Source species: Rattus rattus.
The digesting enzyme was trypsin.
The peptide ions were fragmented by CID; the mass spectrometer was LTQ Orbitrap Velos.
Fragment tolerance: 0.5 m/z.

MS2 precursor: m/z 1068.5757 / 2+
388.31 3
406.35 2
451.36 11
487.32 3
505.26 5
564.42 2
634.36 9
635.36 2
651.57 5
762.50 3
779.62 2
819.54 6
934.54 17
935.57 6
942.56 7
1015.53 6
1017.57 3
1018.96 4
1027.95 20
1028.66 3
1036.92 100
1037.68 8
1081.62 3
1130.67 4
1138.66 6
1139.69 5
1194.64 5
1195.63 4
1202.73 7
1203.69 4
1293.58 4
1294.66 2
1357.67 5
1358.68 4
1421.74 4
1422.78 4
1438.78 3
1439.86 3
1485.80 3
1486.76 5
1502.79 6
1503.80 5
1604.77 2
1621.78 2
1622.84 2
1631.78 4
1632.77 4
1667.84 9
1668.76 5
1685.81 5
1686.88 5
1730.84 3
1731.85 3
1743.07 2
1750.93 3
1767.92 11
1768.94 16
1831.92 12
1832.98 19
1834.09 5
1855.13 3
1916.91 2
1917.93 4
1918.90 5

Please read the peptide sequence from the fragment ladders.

The precursor sits at m/z 1068.5757 with charge 2+, so the neutral mass is 2135.137 Da.

Starting from water plus a proton (19.018), the y series reads from the C-terminus:
y1 451.36: +432.34 = K(+304.21)
y2 564.42: +113.06 = L/I
y3 651.57: +87.15 = S
y4 779.62: +128.05 = Q
y5 942.56: +162.94 = Y
y7 1202.73: +260.17 = a gap that could be E + M, or F + L/I, or L/I + M(+15.99), or P + Y
y(n) 1502.79: +300.06 = a gap that could be H + Y, or N + W
y(n) 1631.78: +128.99 = E
y(n) 1730.84: +99.06 = V
The whole peptide (MH+) lies 405.30 above the last y ion, matching T with the terminal +304.21

b series | from N-terminus | start H+ (1.007):
b1 406.35: +405.34 = T with the terminal +304.21
b2 505.26: +98.91 = V
b3 634.36: +129.10 = E
b5 819.54: +185.18 = a gap that could be A + N, or G + Q
b6 934.54: +115.00 = D
b7 1081.62: +147.08 = possibly F, or M(+15.99)
b8 1194.64: +113.02 = L/I
b9 1357.67: +163.03 = Y
b(n) 1685.81: +328.14 = an unresolved gap
From the last b ion up to MH+ less water: 432.32 = K(+304.21)

What the steps support is [+304.2054]-TVE[185.18]D[147.08]LYQSLK[+304.2054]; they leave the rest open. L = Leu or Ile.

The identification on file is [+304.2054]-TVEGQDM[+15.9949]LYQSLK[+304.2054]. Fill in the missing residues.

185.18 = GQ (calculated 185.080)
147.08 = M[+15.9949] (calculated 147.035)
The peptide's calculated mass is 2135.139 Da.

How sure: 0.99
Interpreted peaks: y1+ = 451.36, y2+ = 564.42, y3+ = 651.57, y4+ = 779.62, y5+ = 942.56, y7+ = 1202.73, y10+ = 1502.79, y11+ = 1631.78, y12+ = 1730.84, b1+ = 406.35, b2+ = 505.26, b3+ = 634.36, b5+ = 819.54, b6+ = 934.54, b7+ = 1081.62, b8+ = 1194.64, b9+ = 1357.67, b12+ = 1685.81, y4-NH3+ = 762.50, b2-H2O+ = 487.32, b12-H2O+ = 1667.84, b3+ 13C = 635.36, b6+ 13C = 935.57, b8+ 13C = 1195.63, y7+ 13C = 1203.69, b9+ 13C = 1358.68, y10+ 13C = 1503.80, y11+ 13C = 1632.77, b12+ 13C = 1686.88, y12+ 13C = 1731.85